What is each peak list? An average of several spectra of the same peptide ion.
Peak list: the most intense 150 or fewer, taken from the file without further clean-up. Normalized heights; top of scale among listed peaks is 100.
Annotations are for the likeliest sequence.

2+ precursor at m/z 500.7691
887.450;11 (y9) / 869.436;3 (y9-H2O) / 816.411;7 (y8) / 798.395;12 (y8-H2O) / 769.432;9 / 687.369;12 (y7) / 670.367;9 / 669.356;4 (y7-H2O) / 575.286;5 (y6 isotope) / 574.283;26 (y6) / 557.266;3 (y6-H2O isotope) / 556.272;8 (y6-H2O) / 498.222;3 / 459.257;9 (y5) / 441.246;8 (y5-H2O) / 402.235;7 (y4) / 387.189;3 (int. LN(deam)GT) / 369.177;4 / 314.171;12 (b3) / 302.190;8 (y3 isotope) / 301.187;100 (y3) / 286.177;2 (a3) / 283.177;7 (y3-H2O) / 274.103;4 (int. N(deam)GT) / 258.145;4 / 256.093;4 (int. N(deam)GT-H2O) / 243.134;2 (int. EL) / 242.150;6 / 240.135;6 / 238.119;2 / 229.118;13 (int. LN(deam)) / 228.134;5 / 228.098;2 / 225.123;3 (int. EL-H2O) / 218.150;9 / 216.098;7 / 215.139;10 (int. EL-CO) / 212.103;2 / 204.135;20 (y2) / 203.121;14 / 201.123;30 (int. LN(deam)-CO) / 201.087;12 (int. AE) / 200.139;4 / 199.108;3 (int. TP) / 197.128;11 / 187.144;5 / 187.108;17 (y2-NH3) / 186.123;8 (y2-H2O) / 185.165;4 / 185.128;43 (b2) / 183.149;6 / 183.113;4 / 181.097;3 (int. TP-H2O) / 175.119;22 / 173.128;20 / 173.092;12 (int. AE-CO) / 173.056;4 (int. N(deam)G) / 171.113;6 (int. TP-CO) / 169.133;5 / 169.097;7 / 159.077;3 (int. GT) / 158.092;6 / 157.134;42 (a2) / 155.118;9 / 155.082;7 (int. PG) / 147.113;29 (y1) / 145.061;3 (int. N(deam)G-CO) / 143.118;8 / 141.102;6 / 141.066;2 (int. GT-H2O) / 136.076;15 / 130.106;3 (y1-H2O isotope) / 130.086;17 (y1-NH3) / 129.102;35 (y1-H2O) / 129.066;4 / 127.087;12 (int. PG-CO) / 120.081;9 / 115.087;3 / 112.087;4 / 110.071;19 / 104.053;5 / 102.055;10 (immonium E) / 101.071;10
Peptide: IAELN(deam)GTPGK [0.99]
Elemental formula: C43H73N11O16; Share of listed intensity explained: 69%; Backbone bonds with an ion: 9 of 9; Species: Escherichia coli

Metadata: The biological source of the sample is Escherichia coli. Tandem mass spectra were obtained by HCD.